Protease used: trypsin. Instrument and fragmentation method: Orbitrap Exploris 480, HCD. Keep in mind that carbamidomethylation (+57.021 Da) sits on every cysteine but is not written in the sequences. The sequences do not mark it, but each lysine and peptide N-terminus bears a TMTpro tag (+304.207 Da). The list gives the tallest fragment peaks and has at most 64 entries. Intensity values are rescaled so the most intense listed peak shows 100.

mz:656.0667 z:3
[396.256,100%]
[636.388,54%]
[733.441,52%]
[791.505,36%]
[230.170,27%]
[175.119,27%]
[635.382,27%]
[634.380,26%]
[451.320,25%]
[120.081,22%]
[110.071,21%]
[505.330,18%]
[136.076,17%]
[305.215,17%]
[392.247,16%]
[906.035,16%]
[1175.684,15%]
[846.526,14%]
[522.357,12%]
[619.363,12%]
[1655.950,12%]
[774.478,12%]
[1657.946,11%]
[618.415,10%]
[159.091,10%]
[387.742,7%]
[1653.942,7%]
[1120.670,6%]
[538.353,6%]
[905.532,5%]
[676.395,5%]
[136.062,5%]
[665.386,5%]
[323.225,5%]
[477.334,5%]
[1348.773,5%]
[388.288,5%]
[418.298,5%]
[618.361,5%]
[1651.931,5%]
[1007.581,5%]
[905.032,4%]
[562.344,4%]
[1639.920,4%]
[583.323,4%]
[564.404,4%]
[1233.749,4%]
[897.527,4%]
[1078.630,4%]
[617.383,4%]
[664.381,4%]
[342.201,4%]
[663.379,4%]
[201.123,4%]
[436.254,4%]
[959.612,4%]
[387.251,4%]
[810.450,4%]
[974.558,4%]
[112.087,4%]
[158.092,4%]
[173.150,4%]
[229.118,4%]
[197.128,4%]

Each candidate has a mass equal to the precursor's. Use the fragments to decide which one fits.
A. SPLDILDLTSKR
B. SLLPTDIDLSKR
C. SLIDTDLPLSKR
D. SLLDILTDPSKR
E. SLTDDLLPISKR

It is D, SLLDILTDPSKR. Matched ions (b and y): 2 for A, 5 for B, 8 for C, 15 for D and 3 for E.

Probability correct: 99%
Fragment assignments: 396.256: y4++; 733.441: b4; 791.505: y4; 175.119: y1; 505.330: b2; 305.215: whole tag; 392.247: b1; 1175.684: b8; 846.526: b5; 774.478: y4-NH3; 618.415: b3; 387.742: y4-NH3++; 1120.670: y7; 477.334: a2; 1348.773: y9; 1007.581: y6; 1233.749: y8; 617.383: y8++; 342.201: LLD internal; 201.123: LD-CO internal; 959.612: b6; 387.251: y4-H2O++; 112.087: immonium R-NH3; 158.092: y1-NH3; 229.118: LD internal